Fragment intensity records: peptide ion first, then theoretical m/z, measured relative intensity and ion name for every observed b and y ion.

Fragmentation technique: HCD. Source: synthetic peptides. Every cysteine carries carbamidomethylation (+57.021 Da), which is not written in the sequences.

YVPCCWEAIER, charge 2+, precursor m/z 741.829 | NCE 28
175.119 <10> [y1]
263.139 <50> [b2]
304.162 <10> [y2]
488.283 <30> [y4]
562.237 <40> [y8++]
610.763 <1000> [y9++]
617.325 <20> [y5]
660.297 <10> [y10++]
803.405 <40> [y6]
963.435 <90> [y7]
1123.466 <40> [y8]
1220.519 <200> [y9]

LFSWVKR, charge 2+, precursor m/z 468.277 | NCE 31
175.119 <120> [y1]
261.160 <160> [b2]
294.684 <40> [y4++]
303.214 <50> [y2]
338.200 <210> [y5++]
348.192 <40> [b3]
402.282 <140> [y3]
411.735 <230> [y6++]
588.362 <180> [y4]
675.394 <1000> [y5]
822.462 <240> [y6]

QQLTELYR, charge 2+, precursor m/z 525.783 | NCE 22
175.119 <210> [y1]
257.124 <250> [b2]
338.182 <450> [y2]
341.182 <50> [y5++]
370.208 <70> [b3]
397.724 <260> [y6++]
451.266 <600> [y3]
461.753 <30> [y7++]
471.256 <10> [b4]
580.309 <780> [y4]
681.357 <1000> [y5]
794.441 <620> [y6]
922.499 <20> [y7]

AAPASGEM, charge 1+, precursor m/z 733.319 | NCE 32
143.081 <20> [b2]
150.058 <30> [y1]
240.134 <220> [b3]
279.101 <50> [y2]
311.171 <80> [b4]
336.122 <30> [y3]
398.203 <50> [b5]
423.154 <120> [y4]
494.192 <50> [y5]
584.267 <40> [b7]
591.244 <1000> [y6]
662.281 <30> [y7]

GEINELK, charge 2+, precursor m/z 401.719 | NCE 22
147.113 <60> [y1]
187.071 <360> [b2]
260.197 <90> [y2]
300.155 <30> [b3]
308.687 <110> [y5++]
373.208 <10> [y6++]
389.239 <40> [y3]
503.282 <390> [y4]
616.366 <1000> [y5]

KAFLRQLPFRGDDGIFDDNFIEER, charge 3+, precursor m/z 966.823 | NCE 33
175.119 <588> [y1]
304.162 <588> [y2]
629.383 <118> [b10++]
715.407 <412> [b12++]
772.920 <1000> [b13++]
807.400 <412> [y6]
857.536 <59> [b7]
922.427 <294> [y7]
989.021 <177> [b17++]
1021.466 <59> [y17++]
1037.453 <59> [y8]
1046.534 <177> [b18++]
1184.522 <118> [y9]
1354.627 <177> [y11]

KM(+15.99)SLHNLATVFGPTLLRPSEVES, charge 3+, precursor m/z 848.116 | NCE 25
235.092 <111> [y2]
420.723 <333> [b7++]
456.242 <333> [b8++]
506.766 <778> [b9++]
556.300 <778> [b10++]
614.333 <667> [y11++]
629.834 <889> [b11++]
642.843 <111> [y12++]
647.288 <333> [y6]
658.345 <1000> [b12++]
716.378 <111> [y13++]
757.395 <222> [b14++]
803.389 <222> [y7]
813.937 <222> [b15++]
870.479 <111> [b16++]
911.477 <111> [b8]
916.473 <444> [y8]
948.530 <667> [b17++]
1029.557 <111> [y9]
1105.094 <222> [b20++]
1111.593 <222> [b10]
1154.628 <444> [b21++]
1227.658 <556> [y11]
1258.661 <111> [b11]
1284.679 <667> [y12]
1315.683 <222> [b12]
1431.748 <222> [y13]

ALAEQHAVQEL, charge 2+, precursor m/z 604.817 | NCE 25
132.102 <240> [y1]
185.128 <530> [b2]
256.166 <150> [b3]
261.145 <230> [y2]
361.185 <10> [b7++]
385.208 <60> [b4]
389.203 <270> [y3]
410.719 <50> [b8++]
474.749 <370> [b9++]
488.271 <20> [y4]
512.757 <70> [y9++]
513.267 <40> [b5]
539.270 <570> [b10++]
569.299 <40> [y10++]
650.326 <100> [b6]
696.367 <70> [y6]
721.363 <250> [b7]
820.431 <1000> [b8]
824.426 <60> [y7]
948.490 <900> [b9]
953.469 <170> [y8]
1024.506 <660> [y9]
1077.532 <330> [b10]

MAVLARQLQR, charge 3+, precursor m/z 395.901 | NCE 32
175.119 <210> [y1]
203.085 <120> [b2]
302.153 <10> [b3]
303.178 <30> [y2]
350.714 <20> [y5++]
386.233 <110> [y6++]
416.262 <20> [y3]
442.775 <320> [y7++]
492.309 <620> [y8++]
527.828 <1000> [y9++]
544.320 <60> [y4]

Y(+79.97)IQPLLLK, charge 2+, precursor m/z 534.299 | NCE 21
147.113 <90> [y1]
260.197 <100> [y2]
356.242 <30> [y6++]
357.121 <320> [b2]
373.281 <50> [y3]
412.784 <10> [y7++]
485.180 <240> [b3]
486.365 <10> [y4]
583.418 <1000> [y5]
695.316 <20> [b5]
711.476 <360> [y6]
808.400 <50> [b6]
921.485 <60> [b7]

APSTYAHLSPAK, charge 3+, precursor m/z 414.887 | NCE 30
147.113 <411> [y1]
169.097 <206> [b2]
218.150 <137> [y2]
256.129 <55> [b3]
315.203 <466> [y3]
326.692 <206> [y6++]
362.211 <151> [y7++]
402.235 <466> [y4]
443.743 <342> [y8++]
494.267 <356> [y9++]
513.256 <82> [b10++]
515.319 <411> [y5]
537.783 <1000> [y10++]
586.309 <219> [y11++]
652.378 <370> [y6]
723.415 <247> [y7]
886.478 <260> [y8]
928.452 <110> [b9]
987.526 <68> [y9]
1074.558 <82> [y10]